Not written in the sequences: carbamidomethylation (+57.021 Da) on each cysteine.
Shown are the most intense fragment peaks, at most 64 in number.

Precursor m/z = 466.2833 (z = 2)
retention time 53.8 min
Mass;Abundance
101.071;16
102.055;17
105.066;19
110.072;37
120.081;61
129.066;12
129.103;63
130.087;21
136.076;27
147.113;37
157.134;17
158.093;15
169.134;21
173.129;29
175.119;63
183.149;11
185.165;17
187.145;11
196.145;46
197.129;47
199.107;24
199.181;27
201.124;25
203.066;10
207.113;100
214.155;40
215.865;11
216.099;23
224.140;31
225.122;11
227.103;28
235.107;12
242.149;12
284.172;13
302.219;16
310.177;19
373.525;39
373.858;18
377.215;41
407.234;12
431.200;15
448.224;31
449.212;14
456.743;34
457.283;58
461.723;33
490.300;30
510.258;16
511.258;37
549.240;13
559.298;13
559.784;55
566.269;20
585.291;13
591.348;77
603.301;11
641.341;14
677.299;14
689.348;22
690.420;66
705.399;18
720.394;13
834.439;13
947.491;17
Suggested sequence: QLVTITTR
Estimated confidence: firm, 99%
PTMs: none | Molecular formula: C40H74N12O13 | Monoisotopic mass: 930.5498 Da | Share of listed intensity explained: 26% | Bonds covered: 5 of 7 | Protein: ARF GTPase-activating protein GIT1 (Git1, Q68FF6) | Neutral mass: 930.552 Da | Order taken from the database: Q1-L2
What each peak is: 101.071 is a(1), 158.093 is y(1)-NH3, 175.119 is y(1), 214.155 is a(2), 224.140 is b(2)-H2O, 225.122 is b(2)-NH3, 242.149 is b(2), 377.215 is y(3), 457.283 is parent-H2O++, 490.300 is y(4), 591.348 is y(5), 690.420 is y(6)

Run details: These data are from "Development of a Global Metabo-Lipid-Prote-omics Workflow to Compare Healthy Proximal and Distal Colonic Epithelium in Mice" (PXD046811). The sample derives from Mus musculus. Conditions of this sample: genotype: wild type; health: healthy. The enzyme used for digestion was trypsin. The peptide ions were fragmented by HCD; the mass spectrometer was Q Exactive HF-X.